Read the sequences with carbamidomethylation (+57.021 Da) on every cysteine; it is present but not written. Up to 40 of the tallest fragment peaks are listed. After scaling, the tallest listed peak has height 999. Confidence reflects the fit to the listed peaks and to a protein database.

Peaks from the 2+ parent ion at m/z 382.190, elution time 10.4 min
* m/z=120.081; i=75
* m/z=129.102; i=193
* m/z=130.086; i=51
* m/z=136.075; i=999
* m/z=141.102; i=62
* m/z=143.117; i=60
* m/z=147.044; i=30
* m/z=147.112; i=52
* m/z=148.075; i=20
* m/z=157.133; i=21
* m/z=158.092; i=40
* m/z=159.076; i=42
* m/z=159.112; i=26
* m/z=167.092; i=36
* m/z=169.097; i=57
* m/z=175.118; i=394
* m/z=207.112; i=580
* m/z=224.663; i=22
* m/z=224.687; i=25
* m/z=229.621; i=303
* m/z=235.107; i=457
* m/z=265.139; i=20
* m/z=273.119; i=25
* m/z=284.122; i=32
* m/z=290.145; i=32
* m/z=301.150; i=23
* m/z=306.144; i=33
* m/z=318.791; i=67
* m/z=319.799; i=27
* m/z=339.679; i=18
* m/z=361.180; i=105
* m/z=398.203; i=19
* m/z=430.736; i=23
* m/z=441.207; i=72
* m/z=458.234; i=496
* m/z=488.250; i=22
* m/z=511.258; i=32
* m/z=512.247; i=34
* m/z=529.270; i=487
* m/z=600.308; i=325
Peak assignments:
y1	175.118
y2	290.145
y3	361.180
y4	458.234
y4++	229.621
y5	529.270
y5++	265.139
y6	600.308
b2	235.107
b3	306.144
y1-NH3	158.092
y2-NH3	273.119
y4-NH3	441.207
y5-H2O	511.258
y5-NH3	512.247
a2	207.112
int(AP-CO)	141.102
int(AP)	169.097
int(PAD)	284.122
Imm-Y	136.075
Call: YAAPADR (prob. 99%)
Mods: none | Elemental formula: C33H50N10O11 | Calculated monoisotopic mass: 762.3661 Da | Bonds covered: 6 of 6 | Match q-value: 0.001 | Observed mass: 762.365 Da | Order not fixed by the main ion series: none

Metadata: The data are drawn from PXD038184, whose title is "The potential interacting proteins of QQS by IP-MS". The specimen is from Arabidopsis thaliana. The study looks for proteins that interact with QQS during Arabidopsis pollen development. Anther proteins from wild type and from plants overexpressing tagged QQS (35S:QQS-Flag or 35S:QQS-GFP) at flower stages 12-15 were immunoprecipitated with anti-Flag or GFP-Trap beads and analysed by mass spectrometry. Sample details: material: anthers; time: flower stage 12-15; extract: immunoprecipitate. Cleaved with trypsin. Which instrument and fragmentation? LTQ and HCD.